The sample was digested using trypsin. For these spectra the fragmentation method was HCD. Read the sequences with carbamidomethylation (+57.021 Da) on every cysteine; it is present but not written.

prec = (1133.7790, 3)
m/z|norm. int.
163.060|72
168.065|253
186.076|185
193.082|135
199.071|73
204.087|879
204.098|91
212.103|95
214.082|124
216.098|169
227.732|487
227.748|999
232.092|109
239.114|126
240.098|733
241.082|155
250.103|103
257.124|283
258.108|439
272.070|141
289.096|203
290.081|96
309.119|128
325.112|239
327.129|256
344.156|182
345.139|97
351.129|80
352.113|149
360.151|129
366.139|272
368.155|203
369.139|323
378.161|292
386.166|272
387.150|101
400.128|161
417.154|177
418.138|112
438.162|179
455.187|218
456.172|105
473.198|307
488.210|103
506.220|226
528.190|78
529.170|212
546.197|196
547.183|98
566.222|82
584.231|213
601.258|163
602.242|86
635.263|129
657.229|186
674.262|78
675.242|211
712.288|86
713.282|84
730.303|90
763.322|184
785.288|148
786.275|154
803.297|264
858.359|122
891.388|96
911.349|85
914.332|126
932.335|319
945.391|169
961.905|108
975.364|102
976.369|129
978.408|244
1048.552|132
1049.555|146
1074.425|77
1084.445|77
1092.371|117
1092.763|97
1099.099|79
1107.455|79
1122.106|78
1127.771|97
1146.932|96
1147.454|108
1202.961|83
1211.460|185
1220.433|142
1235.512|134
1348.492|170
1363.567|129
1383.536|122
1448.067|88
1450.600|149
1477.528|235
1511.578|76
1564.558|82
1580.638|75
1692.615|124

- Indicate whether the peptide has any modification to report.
  The answer is no.

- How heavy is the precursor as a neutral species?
  Neutral mass: 3398.315 Da; formula: (m/z − 1.00728) × 3.

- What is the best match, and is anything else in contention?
  EQECQQECQQESQQESQQESQQEQQGSS
Match confidence: 99%

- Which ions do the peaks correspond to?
  193.082: y(2)
232.092: y(3)-H2O
240.098: b(2)-H2O
241.082: b(2)-NH3
250.103: y(3)
258.108: b(2)
327.129: int. QES-H2O
344.156: int. SQQ
345.139: int. QES
360.151: y(4)-H2O
368.155: int. QQE-H2O
369.139: b(3)-H2O
378.161: y(4)
386.166: int. QQE
387.150: b(3)
400.128: int. QEC-H2O
417.154: int. CQQ
418.138: int. QEC
473.198: int. QQES
488.210: y(5)-H2O
506.220: y(5)
529.170: b(4)-H2O
546.197: int. QECQ
547.183: b(4)
635.263: y(6)
657.229: b(5)-H2O
675.242: b(5)
763.322: y(7)
785.288: b(6)-H2O
786.275: b(6)-NH3
803.297: b(6)
891.388: y(8)
914.332: b(7)-H2O
932.335: b(7)
978.408: y(9)
1092.371: b(8)
1107.455: y(10)
1127.771: parent-H2O+++
1220.433: b(9)
1235.512: y(11)
1348.492: b(10)
1363.567: y(12)
1450.600: y(13)
1477.528: b(11)
1564.558: b(12)
1692.615: b(13)

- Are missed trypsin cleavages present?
  Missed sites: 0.

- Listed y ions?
  y2, y3, y4, y5, y6, y7, y8, y9, y10, y11, y12 and y13.

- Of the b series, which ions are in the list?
  b2, b3, b4, b5, b6, b7, b8, b9, b10, b11, b12 and b13.